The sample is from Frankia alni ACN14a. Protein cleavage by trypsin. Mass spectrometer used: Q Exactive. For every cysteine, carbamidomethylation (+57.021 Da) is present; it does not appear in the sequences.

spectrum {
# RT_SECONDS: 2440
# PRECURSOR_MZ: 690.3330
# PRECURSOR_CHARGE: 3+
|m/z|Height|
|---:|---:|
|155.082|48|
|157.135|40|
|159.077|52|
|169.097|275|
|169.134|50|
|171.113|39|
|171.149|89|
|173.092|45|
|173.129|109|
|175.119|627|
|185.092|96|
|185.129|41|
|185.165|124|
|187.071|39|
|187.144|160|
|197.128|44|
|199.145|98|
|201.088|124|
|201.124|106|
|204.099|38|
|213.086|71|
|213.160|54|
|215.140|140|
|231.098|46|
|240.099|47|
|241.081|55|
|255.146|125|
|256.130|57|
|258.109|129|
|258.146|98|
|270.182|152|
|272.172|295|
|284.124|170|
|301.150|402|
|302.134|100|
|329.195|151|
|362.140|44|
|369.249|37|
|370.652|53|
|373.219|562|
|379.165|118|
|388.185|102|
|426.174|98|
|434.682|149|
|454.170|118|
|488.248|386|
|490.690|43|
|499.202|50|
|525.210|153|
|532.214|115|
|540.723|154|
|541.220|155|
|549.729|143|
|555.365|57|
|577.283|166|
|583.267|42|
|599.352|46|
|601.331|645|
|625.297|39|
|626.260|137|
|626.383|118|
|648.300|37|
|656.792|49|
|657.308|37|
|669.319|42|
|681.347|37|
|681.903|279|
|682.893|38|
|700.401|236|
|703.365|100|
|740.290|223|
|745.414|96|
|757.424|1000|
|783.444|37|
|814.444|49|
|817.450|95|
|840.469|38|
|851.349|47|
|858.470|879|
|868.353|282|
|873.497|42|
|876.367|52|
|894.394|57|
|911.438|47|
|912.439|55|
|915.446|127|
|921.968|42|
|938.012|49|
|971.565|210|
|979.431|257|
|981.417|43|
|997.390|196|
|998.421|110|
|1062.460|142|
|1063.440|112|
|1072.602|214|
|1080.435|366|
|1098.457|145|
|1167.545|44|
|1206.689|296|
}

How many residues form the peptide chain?
19 amino acid residues.

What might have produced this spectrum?
DNSHATNQETLTGVLDTPR [very high]

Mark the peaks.
int(AT-H2O) (155.08); int(TG) (159.08); int(AT) (173.09); y1+ (175.12); int(VL-CO) (185.17); int(TL-CO) (187.14); int(TL-H2O) (197.13); int(ET-H2O) (213.09); int(VL) (213.16); int(TL) (215.14); int(ET) (231.10); int(QE-H2O) (240.10); y2-NH3+ (255.15); int(QE) (258.11); int(TGV) (258.15); int(GVL) (270.18); y2+ (272.17); b7-NH3++ (362.14); b7++ (370.65); y3+ (373.22); b8-NH3++ (426.17); b8++ (434.68); b4+ (454.17); y4+ (488.25); b9-NH3++ (490.69); b9++ (499.20); b5+ (525.21); b10-H2O++ (540.72); b10-NH3++ (541.22); b10++ (549.73); y5+ (601.33); b6+ (626.26); b12++ (656.79); y6+ (700.40); b7+ (740.29); y7+ (757.42); y8-H2O+ (840.47); y8+ (858.47); b8+ (868.35); y9+ (971.57); b9+ (997.39); y10+ (1072.60); b10-H2O+ (1080.44); b10+ (1098.46)